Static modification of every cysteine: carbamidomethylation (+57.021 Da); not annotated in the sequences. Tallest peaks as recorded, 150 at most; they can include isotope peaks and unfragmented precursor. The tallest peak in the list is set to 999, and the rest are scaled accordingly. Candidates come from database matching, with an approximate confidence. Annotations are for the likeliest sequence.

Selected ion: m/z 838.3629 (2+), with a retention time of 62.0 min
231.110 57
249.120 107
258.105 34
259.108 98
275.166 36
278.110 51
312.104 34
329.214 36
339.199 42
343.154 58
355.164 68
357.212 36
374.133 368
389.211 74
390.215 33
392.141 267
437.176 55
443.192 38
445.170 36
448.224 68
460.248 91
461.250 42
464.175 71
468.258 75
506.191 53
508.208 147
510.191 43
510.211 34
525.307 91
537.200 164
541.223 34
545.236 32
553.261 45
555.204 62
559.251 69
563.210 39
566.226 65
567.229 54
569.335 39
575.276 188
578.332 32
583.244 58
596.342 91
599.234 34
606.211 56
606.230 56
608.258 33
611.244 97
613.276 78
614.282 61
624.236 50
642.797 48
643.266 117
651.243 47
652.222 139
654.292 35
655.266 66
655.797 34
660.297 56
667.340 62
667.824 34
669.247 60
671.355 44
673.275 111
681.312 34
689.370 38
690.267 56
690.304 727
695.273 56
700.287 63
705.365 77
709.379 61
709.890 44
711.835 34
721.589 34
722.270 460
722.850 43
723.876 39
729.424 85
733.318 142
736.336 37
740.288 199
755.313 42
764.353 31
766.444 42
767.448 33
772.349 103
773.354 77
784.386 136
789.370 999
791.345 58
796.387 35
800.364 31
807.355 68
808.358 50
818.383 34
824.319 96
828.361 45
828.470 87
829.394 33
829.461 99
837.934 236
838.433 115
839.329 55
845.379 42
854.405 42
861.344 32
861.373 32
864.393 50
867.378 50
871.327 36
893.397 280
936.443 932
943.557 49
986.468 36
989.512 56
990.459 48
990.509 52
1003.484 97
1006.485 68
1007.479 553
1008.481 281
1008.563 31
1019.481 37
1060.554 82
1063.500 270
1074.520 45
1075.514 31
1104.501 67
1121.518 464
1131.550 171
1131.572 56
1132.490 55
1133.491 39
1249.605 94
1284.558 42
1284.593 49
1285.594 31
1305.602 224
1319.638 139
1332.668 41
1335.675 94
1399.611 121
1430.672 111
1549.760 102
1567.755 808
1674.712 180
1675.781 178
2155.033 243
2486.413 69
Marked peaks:
* 275.166 = y2
* 389.211 = y3
* 460.248 = y4
* 575.276 = y5
* 690.304 = y6
* 789.370 = y7
* 936.443 = y8
* 1007.479 = y9
* 1121.518 = y10
* 1284.593 = y11
* 642.797 = y11++
* 1399.611 = y12
* 392.141 = b3
* 555.204 = b4
* 669.247 = b5
* 740.288 = b6
* 673.275 = y6-NH3
* 772.349 = y7-NH3
* 990.459 = y9-NH3
* 1104.501 = y10-NH3
* 259.108 = b2-H2O
* 374.133 = b3-H2O
* 537.200 = b4-H2O
* 651.243 = b5-H2O
* 652.222 = b5-NH3
* 722.270 = b6-H2O
* 249.120 = a2
* 464.175 = internal DYNA
* 390.215 = y3 isotope
* 461.250 = y4 isotope
* 773.354 = y7-NH3 isotope
* 1008.481 = y9 isotope
* 1285.594 = y11 isotope
Proposed peptides: {"EFDYNAFVDDANQK": "99%"}
Calculated mass: 1674.7162 Da; Mass error: -2.9 ppm; Neutral mass: 1674.711 Da
Probable co-eluting peptide: SLGVASVGLPDQYADGK (2+), giving b4 357.212, y5 553.261, y8 893.397, y9 1006.485, y10 1063.500, y12 1249.605

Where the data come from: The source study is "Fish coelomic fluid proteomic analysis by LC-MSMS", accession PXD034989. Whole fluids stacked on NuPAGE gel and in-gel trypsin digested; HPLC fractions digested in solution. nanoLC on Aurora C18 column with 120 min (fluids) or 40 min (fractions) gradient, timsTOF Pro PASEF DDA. Protease used: trypsin. What were the spectra measured on? timsTOF Pro.